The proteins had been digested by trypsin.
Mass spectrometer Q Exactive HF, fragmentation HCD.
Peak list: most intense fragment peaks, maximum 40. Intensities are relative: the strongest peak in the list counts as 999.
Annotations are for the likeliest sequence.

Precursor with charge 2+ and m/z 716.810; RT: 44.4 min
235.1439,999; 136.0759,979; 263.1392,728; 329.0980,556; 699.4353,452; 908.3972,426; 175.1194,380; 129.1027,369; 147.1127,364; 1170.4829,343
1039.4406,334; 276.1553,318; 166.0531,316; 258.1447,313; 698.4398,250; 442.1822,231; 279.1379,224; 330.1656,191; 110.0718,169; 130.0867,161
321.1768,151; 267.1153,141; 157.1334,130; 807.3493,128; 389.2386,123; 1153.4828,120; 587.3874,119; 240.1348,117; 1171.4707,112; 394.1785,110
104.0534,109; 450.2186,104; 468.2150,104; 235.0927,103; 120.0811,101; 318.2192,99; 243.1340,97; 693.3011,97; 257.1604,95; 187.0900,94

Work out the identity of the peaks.
147.1127 y1 +K | 321.1768 y3 +SS | 450.2186 y4 +E | 693.3011 y6 +NE | 807.3493 y7 +N | 908.3972 y8 +T | 1039.4406 y9 +M | 1170.4829 y10 +M | 263.1392 b2 +VY | 394.1785 b3 +M | 129.1027 y1-H2O | 130.0867 y1-NH3 | 235.1439 a2 | 104.0534 imm(M) | 136.0759 imm(Y)

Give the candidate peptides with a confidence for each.
* VYMMTNNEESSK - very strong, 99%

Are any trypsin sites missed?
No missed sites.